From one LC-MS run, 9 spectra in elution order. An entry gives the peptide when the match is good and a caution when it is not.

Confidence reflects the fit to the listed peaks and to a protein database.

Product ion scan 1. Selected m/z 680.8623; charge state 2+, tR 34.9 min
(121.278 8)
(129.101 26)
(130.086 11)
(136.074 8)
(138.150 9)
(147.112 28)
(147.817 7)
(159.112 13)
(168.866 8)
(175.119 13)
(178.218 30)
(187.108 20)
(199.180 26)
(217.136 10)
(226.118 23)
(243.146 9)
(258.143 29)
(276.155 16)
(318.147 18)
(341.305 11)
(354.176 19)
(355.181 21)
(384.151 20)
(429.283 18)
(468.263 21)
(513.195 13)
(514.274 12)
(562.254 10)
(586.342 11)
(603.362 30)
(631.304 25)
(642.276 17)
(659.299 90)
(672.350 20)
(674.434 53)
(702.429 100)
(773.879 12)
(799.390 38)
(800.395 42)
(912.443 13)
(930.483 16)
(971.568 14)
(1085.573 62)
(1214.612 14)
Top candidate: RAVLYVPGNDEK (very likely)
Modifications: none
Elemental formula: C60H97N17O19
Error: -3.4 ppm
Backbone bonds with an ion: 4 of 11
Protein: Citramalyl-CoA lyase, mitochondrial (CLYBL, Q8N0X4)
Position in protein: 46-57
Fragment matches: 147.112 y1, 276.155 y2, 659.299 y6, 603.362 b5, 702.429 b6, 1085.573 b10, 1214.612 b11, 129.101 y1-H2O, 130.086 y1-NH3, 258.143 y2-H2O, 642.276 y6-NH3, 674.434 a6, 672.350 prec-NH3++, 384.151 internal-PGND, 513.195 internal-PGNDE, 136.074 immonium Y

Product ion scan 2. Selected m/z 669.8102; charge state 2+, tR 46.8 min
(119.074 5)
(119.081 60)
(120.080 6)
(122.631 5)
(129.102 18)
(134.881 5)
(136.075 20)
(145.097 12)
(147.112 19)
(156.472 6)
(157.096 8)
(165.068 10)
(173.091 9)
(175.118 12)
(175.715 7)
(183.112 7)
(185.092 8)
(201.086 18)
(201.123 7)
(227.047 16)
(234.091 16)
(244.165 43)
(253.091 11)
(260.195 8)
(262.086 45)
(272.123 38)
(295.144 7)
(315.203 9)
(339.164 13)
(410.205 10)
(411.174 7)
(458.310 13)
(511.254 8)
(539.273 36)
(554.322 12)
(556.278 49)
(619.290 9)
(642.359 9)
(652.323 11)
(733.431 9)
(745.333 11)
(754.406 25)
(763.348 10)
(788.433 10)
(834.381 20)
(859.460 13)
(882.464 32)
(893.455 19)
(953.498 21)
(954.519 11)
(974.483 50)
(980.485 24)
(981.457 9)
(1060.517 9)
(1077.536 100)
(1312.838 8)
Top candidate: TC(+57.02)PSC(+57.02)GITFAPK (near certain)
Modifications: carbamidomethylation on C2 and carbamidomethylation on C5
Elemental formula: C57H91N15O18S2
Error: -3.7 ppm
Backbone bonds with an ion: 8 of 11
Protein: Adenylate cyclase type 9 (ADCY9, O60503)
Position in protein: 629-640
Fragment matches: 147.112 y1, 244.165 y2, 315.203 y3, 733.431 y7, 893.455 y8, 980.485 y9, 1077.536 y10, 539.273 y10++, 619.290 y11++, 262.086 b2, 129.102 y1-H2O, 1060.517 y10-NH3, 234.091 a2, 120.080 immonium F

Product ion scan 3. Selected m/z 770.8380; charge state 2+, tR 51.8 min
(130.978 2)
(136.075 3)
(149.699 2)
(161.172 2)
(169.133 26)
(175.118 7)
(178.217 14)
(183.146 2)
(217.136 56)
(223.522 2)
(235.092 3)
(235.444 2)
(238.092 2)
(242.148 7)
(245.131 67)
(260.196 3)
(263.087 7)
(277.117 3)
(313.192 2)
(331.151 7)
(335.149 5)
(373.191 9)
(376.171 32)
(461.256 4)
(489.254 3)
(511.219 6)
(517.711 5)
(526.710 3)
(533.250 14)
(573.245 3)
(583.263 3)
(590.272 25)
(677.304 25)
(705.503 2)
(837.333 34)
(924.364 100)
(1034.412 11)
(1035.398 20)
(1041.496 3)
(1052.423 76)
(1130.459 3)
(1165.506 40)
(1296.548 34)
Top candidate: LMMLQSC(+57.02)SGPTC(+57.02)R (near certain)
Modifications: carbamidomethylation on C7 and carbamidomethylation on C12
Elemental formula: C60H105N19O20S4
Error: -3.3 ppm
Backbone bonds with an ion: 10 of 12
Protein: N-acetylglucosamine-6-sulfatase (GNS, P15586)
Position in protein: 507-519
Fragment matches: 175.118 y1, 335.149 y2, 533.250 y4, 590.272 y5, 677.304 y6, 837.333 y7, 924.364 y8, 1052.423 y9, 526.710 y9++, 1165.506 y10, 583.263 y10++, 1296.548 y11, 245.131 b2, 376.171 b3, 489.254 b4, 573.245 y5-NH3, 1034.412 y9-H2O, 1035.398 y9-NH3, 517.711 y9-H2O++, 217.136 a2, 235.092 internal-MM-CO, 242.148 internal-LQ, 263.087 internal-MM, 373.191 internal-MLQ

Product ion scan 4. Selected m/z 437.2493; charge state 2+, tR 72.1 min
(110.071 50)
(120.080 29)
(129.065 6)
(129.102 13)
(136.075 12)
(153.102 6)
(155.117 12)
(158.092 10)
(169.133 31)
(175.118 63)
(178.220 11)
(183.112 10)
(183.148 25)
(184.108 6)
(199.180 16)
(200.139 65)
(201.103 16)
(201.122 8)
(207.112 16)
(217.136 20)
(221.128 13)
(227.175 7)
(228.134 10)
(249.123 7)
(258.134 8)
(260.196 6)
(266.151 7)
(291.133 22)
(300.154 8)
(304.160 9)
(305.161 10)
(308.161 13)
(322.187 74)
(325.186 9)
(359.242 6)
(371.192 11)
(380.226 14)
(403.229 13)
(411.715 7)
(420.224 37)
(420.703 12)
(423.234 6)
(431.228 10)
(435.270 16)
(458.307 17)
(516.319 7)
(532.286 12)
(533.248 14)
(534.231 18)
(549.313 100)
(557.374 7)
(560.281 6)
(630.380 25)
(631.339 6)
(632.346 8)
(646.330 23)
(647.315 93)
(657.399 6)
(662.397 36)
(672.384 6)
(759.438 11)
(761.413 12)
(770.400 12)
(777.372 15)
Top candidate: NPLNLFR (near certain)
Modifications: none
Elemental formula: C40H64N12O10
Error: -3.2 ppm
Backbone bonds with an ion: 6 of 6
Fragment matches: 175.118 y1, 322.187 y2, 435.270 y3, 549.313 y4, 662.397 y5, 380.226 y6++, 325.186 b3, 158.092 y1-NH3, 305.161 y2-NH3, 532.286 y4-NH3, 308.161 b3-NH3, 184.108 a2, 120.080 immonium F

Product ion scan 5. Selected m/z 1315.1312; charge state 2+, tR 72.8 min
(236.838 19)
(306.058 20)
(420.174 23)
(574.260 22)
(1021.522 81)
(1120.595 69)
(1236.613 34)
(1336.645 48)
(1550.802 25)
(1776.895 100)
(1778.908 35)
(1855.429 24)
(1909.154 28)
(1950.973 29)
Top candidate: AFQASSSSSPETLTDVGTSSQVSSLR (toss-up)
Fragment matches: 1021.522 y10, 1120.595 y11, 1550.802 y15, 1776.895 y17, 1950.973 y19, 574.260 b6-H2O

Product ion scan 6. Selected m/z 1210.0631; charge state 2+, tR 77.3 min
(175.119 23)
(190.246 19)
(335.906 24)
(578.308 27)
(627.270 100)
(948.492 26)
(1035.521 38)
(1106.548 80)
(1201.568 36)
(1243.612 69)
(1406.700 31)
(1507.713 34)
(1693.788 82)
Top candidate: (-17.03)-QASASQAVGETYHASGAELAGFQR (very likely)
Modifications: cyclisation to pyroglutamate on the N-terminus
Elemental formula: C103H155N31O37
Error: -3.5 ppm
Backbone bonds with an ion: 10 of 23
Protein: Sterol regulatory element-binding protein 2 (SREBF2, Q12772)
Position in protein: 990-1013
Fragment matches: 175.119 y1, 578.308 y5, 948.492 y9, 1035.521 y10, 1106.548 y11, 1243.612 y12, 1406.700 y13, 1507.713 y14, 1693.788 y16, 627.270 b7, 1201.568 prec-NH3++

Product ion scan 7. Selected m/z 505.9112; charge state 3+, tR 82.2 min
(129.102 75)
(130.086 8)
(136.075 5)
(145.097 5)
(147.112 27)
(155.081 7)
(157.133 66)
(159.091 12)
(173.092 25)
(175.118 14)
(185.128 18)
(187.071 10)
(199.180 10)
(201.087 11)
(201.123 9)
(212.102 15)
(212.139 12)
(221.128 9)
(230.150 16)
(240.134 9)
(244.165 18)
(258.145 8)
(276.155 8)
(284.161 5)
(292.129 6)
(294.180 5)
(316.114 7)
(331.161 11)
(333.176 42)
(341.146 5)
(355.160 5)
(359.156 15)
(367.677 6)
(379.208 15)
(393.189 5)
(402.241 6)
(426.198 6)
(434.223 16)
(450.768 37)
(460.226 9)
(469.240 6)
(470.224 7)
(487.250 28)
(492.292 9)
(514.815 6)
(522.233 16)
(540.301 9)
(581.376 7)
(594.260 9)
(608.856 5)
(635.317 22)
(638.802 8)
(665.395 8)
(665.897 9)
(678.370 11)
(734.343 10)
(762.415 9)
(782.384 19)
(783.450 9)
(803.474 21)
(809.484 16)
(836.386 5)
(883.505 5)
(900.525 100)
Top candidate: (-17.03)-QKDIEHFLEMSR (very likely)
Modifications: cyclisation to pyroglutamate on the N-terminus
Elemental formula: C66H102N18O21S
Error: -4.6 ppm
Backbone bonds with an ion: 8 of 11
Protein: Striatin-interacting protein 2 (STRIP2, Q9ULQ0)
Position in protein: 426-437
Fragment matches: 175.118 y1, 393.189 y3, 522.233 y4, 635.317 y5, 782.384 y6, 460.226 y7++, 638.802 y10++, 240.134 b2, 355.160 b3, 734.343 b6, 367.677 b6++, 212.139 a2
Likely co-fragmented peptide: GHQAAEIEWLGFR, 3+, precursor 505.25. Ions: 379.208 y3, 492.292 y4, 594.260 b6, 678.370 y5, 836.386 b8

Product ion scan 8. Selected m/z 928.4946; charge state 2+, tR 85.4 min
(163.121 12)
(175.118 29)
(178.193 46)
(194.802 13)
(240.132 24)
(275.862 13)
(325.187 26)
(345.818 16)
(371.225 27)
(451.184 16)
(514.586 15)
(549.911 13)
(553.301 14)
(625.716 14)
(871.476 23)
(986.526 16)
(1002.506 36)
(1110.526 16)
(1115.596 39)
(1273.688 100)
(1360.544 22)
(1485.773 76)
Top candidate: EKLPC(+57.02)ILMNNVQQLR (very likely)
Modifications: carbamidomethylation on C5
Elemental formula: C79H138N24O23S2
Error: -3.3 ppm
Backbone bonds with an ion: 5 of 14
Protein: Protein unc-13 homolog B (UNC13B, O14795)
Position in protein: 1167-1181
Fragment matches: 175.118 y1, 871.476 y7, 1002.506 y8, 1115.596 y9, 1485.773 y12, 371.225 b3, 240.132 b2-H2O

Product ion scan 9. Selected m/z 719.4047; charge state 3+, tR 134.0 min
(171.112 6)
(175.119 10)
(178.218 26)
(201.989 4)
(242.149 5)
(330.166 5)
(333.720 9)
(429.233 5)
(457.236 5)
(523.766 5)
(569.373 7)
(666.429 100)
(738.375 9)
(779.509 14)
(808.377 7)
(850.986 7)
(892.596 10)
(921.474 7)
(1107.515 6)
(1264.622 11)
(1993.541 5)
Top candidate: VAAQSPPSPASAEALLPALPLR (very likely)
Modifications: none
Elemental formula: C97H162N26O29
Error: -3.6 ppm
Backbone bonds with an ion: 9 of 21
Protein: Centrosomal protein of 170 kDa protein B (CEP170B, Q9Y4F5)
Position in protein: 1541-1562
Fragment matches: 175.119 y1, 569.373 y5, 666.429 y6, 333.720 y6++, 779.509 y7, 892.596 y8, 171.112 b2, 242.149 b3, 457.236 b5, 738.375 b8, 1264.622 b14

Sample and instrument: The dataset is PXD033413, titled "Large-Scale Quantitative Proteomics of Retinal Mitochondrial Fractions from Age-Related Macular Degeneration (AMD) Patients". Species: Homo sapiens. Sample conditions: material: retinal pigment epithelium, organelle-enriched fraction; clinical group: no AMD (Minnesota Grading System stage 1). The digestion used trypsin. Run on Orbitrap Fusion Lumos.